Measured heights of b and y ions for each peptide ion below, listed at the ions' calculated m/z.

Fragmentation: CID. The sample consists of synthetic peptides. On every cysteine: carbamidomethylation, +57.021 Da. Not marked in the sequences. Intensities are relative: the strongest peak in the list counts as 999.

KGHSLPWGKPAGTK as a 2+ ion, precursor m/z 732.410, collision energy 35
248.160 9 y2
305.182 81 y3
323.183 45 b3
376.219 20 y4
410.215 38 b4
432.230 1 b8^2+
471.264 19 y9^2+
473.272 341 y5
496.277 10 b9^2+
523.299 376 b5
527.806 14 y10^2+
571.322 5 y11^2+
580.322 31 b11^2+
601.367 35 y6
608.833 16 b12^2+
620.352 16 b6
639.851 276 y12^2+
658.388 114 y7
659.357 246 b13^2+
668.362 641 y13^2+
806.431 75 b7
844.468 50 y8
863.452 57 b8
941.520 999 y9
991.547 267 b9
1054.604 141 y10
1088.600 11 b10
1141.636 145 y11
1159.637 49 b11
1216.659 18 b12
1278.695 9 y12
1317.706 14 b13
1335.717 23 y13

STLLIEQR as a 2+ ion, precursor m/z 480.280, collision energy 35
175.119 54 y1
189.087 110 b2
273.156 2 y4^2+
302.171 228 b3
303.178 205 y2
329.698 4 y5^2+
386.240 510 y6^2+
415.255 602 b4
432.220 801 y3
436.764 9 y7^2+
528.339 431 b5
545.304 999 y4
657.382 100 b6
658.388 687 y5
771.472 404 y6
785.440 71 b7
872.520 1 y7

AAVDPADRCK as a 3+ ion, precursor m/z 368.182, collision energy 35
143.081 76 b2
147.113 2 y1
154.075 1 y2^2+
232.126 4 y3^2+
242.150 14 b3
289.639 75 y4^2+
307.143 4 y2
325.158 10 y5^2+
357.177 43 b4
373.684 99 y6^2+
398.701 3 b8^2+
431.198 114 y7^2+
454.230 2 b5
463.245 8 y3
478.716 8 b9^2+
480.732 999 y8^2+
516.251 115 y9^2+
525.267 1 b6
578.271 5 y4
640.294 1 b7
649.309 5 y5
746.361 1 y6

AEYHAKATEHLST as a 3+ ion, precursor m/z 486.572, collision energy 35
201.087 200 b2
207.098 97 y2
229.124 1 y4^2+
251.108 9 b4^2+
320.182 26 y3
344.169 5 y6^2+
350.674 56 b6^2+
364.150 15 b3
379.688 20 y7^2+
386.193 57 b7^2+
436.717 32 b8^2+
443.735 42 y8^2+
457.241 46 y4
479.254 68 y9^2+
501.209 72 b4
501.238 72 b9^2+
547.783 145 y10^2+
569.767 639 b10^2+
572.246 74 b5
586.283 25 y5
626.309 706 b11^2+
629.315 807 y11^2+
669.826 999 b12^2+
687.331 42 y6
693.836 140 y12^2+
700.341 50 b6
758.368 58 y7
771.378 7 b7
872.426 1 b8
886.463 12 y8
957.500 23 y9
1001.469 3 b9
1138.528 2 b10

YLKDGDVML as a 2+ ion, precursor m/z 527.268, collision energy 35
263.142 244 y2
277.155 220 b2
289.153 5 b5^2+
362.211 26 y3
389.194 15 y7^2+
396.200 283 b7^2+
405.250 146 b3
461.721 999 b8^2+
477.238 24 y4
520.277 24 b4
534.259 7 y5
577.298 16 b5
649.286 60 y6
692.325 87 b6
777.381 733 y7
791.393 753 b7
890.465 34 y8
922.434 563 b8

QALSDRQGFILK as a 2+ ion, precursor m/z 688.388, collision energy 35
200.103 25 b2
260.197 320 y2
313.187 122 b3
373.281 217 y3
400.206 53 b7^2+
400.219 53 b4
431.269 213 y7^2+
502.251 357 b9^2+
515.246 579 b5
520.349 100 y4
532.298 122 y9^2+
558.793 789 b10^2+
577.371 188 y5
588.840 486 y10^2+
615.336 464 b11^2+
624.359 518 y11^2+
671.347 700 b6
705.429 71 y6
799.406 146 b7
856.427 51 b8
861.531 999 y7
976.557 100 y8
1003.496 396 b9
1063.589 297 y9
1116.580 919 b10
1176.674 126 y10
1229.664 908 b11
1247.711 192 y11

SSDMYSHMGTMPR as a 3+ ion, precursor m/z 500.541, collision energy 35
175.071 87 b2
175.119 87 y1
202.110 2 y3^2+
252.634 3 y4^2+
272.172 59 y2
281.144 2 y5^2+
290.098 52 b3
346.665 12 y6^2+
403.212 21 y3
404.650 9 b7^2+
415.194 46 y7^2+
421.139 40 b4
458.710 81 y8^2+
470.170 12 b8^2+
498.681 1 b9^2+
504.260 11 y4
540.242 209 y9^2+
549.205 16 b10^2+
561.281 41 y5
584.202 31 b5
605.762 146 y10^2+
614.725 7 b11^2+
663.252 999 b12^2+
663.275 999 y11^2+
671.234 10 b6
692.322 23 y6
706.791 80 y12^2+
808.293 6 b7
829.381 6 y7
916.413 2 y8
939.333 1 b8
996.355 2 b9
1079.476 1 y9
1097.403 2 b10

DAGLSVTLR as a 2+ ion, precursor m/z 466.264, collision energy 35
175.119 15 y1
187.071 161 b2
244.093 217 b3
288.179 50 y5^2+
288.203 50 y2
344.721 5 y6^2+
357.177 449 b4
373.232 51 y7^2+
389.251 172 y3
408.751 17 y8^2+
444.209 125 b5
488.319 200 y4
543.277 56 b6
575.351 999 y5
644.325 26 b7
688.435 76 y6
745.457 352 y7
757.409 14 b8
816.494 1 y8

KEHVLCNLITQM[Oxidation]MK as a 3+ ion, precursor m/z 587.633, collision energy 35
198.106 19 b3^2+
213.098 33 y3^2+
258.145 56 b2
277.127 23 y4^2+
278.153 34 y2
304.182 40 b5^2+
384.193 88 y6^2+
384.197 88 b6^2+
395.204 47 b3
425.189 87 y3
441.219 247 b7^2+
494.272 92 b4
497.757 833 y8^2+
497.761 833 b8^2+
553.247 187 y4
554.303 999 b9^2+
604.826 81 b10^2+
607.356 113 b5
634.314 45 y10^2+
654.295 981 y5
668.856 126 b11^2+
683.848 55 y11^2+
742.373 104 b12^2+
752.378 132 y12^2+
767.379 717 y6
767.387 717 b6
807.894 70 b13^2+
816.899 173 y13^2+
880.463 58 y7
881.430 64 b7
994.506 97 y8
994.514 97 b8
1107.598 32 b9
1154.537 2 y9
1208.646 2 b10

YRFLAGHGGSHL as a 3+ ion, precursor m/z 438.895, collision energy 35
132.102 36 y1
207.111 2 y4^2+
234.124 4 b3^2+
235.622 6 y5^2+
269.161 44 y2
290.666 5 b4^2+
304.151 265 y6^2+
320.172 24 b2
326.184 8 b5^2+
332.662 89 y7^2+
354.695 2 b6^2+
356.193 15 y3
368.180 48 y8^2+
413.214 69 y4
423.224 656 b7^2+
424.722 59 y9^2+
451.735 149 b8^2+
467.240 26 b3
470.236 634 y5
480.246 53 b9^2+
498.257 54 y10^2+
523.762 183 b10^2+
576.307 20 y11^2+
580.324 60 b4
592.291 999 b11^2+
607.295 37 y6
651.361 119 b5
664.316 37 y7
708.383 340 b6
735.353 14 y8
845.442 10 b7
902.463 4 b8
959.485 11 b9
1046.517 20 b10

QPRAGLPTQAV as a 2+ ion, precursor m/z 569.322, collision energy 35
189.123 68 y2
226.119 4 b2
312.185 2 b6^2+
317.182 36 y3
382.220 8 b3
411.235 33 b8^2+
418.230 20 y4
453.257 16 b4
475.264 275 b9^2+
505.293 24 y10^2+
510.783 655 b10^2+
515.282 999 y5
623.362 302 b6
628.366 24 y6
685.388 12 y7
720.415 8 b7
756.425 17 y8
821.463 41 b8
912.526 13 y9
949.521 28 b9
1009.579 2 y10
1020.559 7 b10

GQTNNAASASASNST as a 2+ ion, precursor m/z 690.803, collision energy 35
207.098 20 y2
287.135 22 b3
321.140 27 y3
401.178 32 b4
408.173 128 y4
479.210 177 y5
515.221 79 b5
566.242 764 y6
586.258 201 b6
637.279 317 y7
657.295 528 b7
724.311 999 y8
744.327 202 b8
795.348 413 y9
815.364 608 b9
866.385 145 y10
902.396 247 b10
973.433 256 b11
980.428 57 y11
1060.465 95 b12
1094.471 62 y12
1174.508 113 b13
1195.519 10 y13
1261.540 9 b14

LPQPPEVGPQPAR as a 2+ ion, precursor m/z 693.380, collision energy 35
211.144 7 b2
246.156 2 y2
313.174 1 y6^2+
339.203 79 b3
343.209 96 y3
427.230 1 y8^2+
436.255 24 b4
471.267 2 y4
475.756 80 y9^2+
524.283 999 y10^2+
533.308 6 b5
568.320 64 y5
588.312 31 y11^2+
625.342 300 y6
636.838 298 y12^2+
662.351 38 b6
724.410 131 y7
761.419 76 b7
818.441 16 b8
853.453 20 y8
915.493 2 b9
950.505 183 y9
1043.552 46 b10
1047.558 938 y10
1140.605 1 b11
1175.617 84 y11
1211.642 11 b12
1272.670 3 y12

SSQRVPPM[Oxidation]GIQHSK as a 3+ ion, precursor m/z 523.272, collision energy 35
147.113 2 y1
175.071 30 b2
230.119 4 b4^2+
234.145 33 y2
250.135 2 y4^2+
279.653 27 b5^2+
303.130 5 b3
306.677 12 y5^2+
328.180 127 b6^2+
335.188 28 y6^2+
371.204 34 y3
376.706 129 b7^2+
408.705 10 y7^2+
450.224 272 b8^2+
457.232 29 y8^2+
459.231 140 b4
478.735 80 b9^2+
499.262 107 y4
505.758 999 y9^2+
535.277 59 b10^2+
555.292 54 y10^2+
558.299 515 b5
599.306 35 b11^2+
612.346 33 y5
633.343 115 y11^2+
655.352 38 b6
667.835 92 b12^2+
669.368 289 y6
697.372 260 y12^2+
711.351 104 b13^2+
740.888 55 y13^2+
752.405 12 b7
816.403 46 y7
899.440 19 b8
913.456 92 y8
956.462 12 b9
1010.509 17 y9
1069.546 3 b10
1109.577 2 y10
1197.604 1 b11